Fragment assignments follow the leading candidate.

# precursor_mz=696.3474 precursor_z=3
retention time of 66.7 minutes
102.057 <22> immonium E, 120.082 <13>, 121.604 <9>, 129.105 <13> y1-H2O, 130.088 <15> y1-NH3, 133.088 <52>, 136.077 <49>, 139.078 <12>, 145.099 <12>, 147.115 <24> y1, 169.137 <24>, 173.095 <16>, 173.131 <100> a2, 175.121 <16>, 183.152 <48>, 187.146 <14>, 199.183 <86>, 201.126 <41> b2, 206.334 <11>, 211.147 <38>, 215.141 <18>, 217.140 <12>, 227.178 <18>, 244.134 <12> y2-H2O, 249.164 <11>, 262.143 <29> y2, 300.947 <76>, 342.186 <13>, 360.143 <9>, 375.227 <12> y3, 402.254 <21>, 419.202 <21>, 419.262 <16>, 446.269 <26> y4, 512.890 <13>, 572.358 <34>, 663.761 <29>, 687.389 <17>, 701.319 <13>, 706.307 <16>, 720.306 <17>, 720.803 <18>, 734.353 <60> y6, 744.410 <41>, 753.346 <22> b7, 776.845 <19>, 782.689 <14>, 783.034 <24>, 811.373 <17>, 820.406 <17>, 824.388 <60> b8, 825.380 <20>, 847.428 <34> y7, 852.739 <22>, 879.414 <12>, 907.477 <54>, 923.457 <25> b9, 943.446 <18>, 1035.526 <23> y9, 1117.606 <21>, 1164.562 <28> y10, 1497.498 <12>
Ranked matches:
1. SIATNLEAVESTLC(cam)QAIDK with an aluminium ion in place of three protons (+23.958 Da); the site is not settled - 0.90
Source protein: Pyridoxal phosphate homeostasis protein (CKN69_12120, A0A7Z8G497) | Residues: 2-20 | Organism: Carnobacterium divergens | Precursor neutral mass: 2086.020 Da

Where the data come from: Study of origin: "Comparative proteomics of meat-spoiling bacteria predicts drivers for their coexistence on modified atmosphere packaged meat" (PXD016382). Conditions of this sample: material: bacterial cells; medium: meat simulation medium; time: exponential growth phase. Protease for the digest: trypsin. Spectra from Q Exactive HF-X, fragmentation method HCD.